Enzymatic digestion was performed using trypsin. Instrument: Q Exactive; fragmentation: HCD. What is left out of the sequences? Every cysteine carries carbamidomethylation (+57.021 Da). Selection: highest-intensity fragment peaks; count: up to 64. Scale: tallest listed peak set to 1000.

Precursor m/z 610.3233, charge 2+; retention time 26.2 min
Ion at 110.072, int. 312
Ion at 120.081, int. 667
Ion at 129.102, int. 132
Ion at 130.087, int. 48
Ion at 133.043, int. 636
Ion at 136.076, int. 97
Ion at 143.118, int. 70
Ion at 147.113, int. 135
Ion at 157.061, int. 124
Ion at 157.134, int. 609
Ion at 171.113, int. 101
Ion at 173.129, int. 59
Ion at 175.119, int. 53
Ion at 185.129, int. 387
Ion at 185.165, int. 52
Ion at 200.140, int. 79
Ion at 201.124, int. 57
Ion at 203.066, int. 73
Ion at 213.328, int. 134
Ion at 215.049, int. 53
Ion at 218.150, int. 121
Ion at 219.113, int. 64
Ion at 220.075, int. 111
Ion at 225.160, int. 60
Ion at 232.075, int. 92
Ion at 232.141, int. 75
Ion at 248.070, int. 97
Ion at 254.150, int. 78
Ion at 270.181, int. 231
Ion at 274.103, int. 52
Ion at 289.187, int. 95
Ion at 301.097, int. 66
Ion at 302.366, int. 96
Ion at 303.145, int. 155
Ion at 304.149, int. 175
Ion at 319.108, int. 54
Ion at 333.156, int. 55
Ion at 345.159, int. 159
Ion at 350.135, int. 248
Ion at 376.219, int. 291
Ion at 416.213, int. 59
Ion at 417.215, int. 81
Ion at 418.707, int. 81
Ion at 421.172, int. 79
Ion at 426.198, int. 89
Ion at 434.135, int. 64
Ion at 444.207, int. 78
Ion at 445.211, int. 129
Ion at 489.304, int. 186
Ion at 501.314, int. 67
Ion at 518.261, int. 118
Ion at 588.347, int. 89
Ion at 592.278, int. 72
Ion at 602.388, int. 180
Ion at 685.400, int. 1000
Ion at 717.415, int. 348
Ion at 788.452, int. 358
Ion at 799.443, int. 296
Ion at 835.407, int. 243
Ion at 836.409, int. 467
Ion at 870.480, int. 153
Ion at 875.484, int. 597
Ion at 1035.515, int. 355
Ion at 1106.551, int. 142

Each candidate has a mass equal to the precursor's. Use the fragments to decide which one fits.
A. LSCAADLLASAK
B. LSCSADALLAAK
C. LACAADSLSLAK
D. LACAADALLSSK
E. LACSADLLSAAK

Option: E; peptide: LACSADLLSAAK.

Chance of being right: 0.99
Ions assigned: 129.102 -> y1-H2O | 130.087 -> y1-NH3 | 133.043 -> imm(C(cam)) | 147.113 -> y1 | 157.134 -> a2 | 185.129 -> b2 | 200.140 -> y2-H2O | 201.124 -> y2-NH3 | 218.150 -> y2 | 274.103 -> int. SAD | 289.187 -> y3 | 301.097 -> int. ACS-H2O | 319.108 -> int. ACS | 345.159 -> b3 | 376.219 -> y4 | 434.135 -> int. CSAD | 489.304 -> y5 | 518.261 -> y10²⁺ | 602.388 -> y6 | 717.415 -> y7 | 788.452 -> y8 | 875.484 -> y9 | 1035.515 -> y10 | 1106.551 -> y11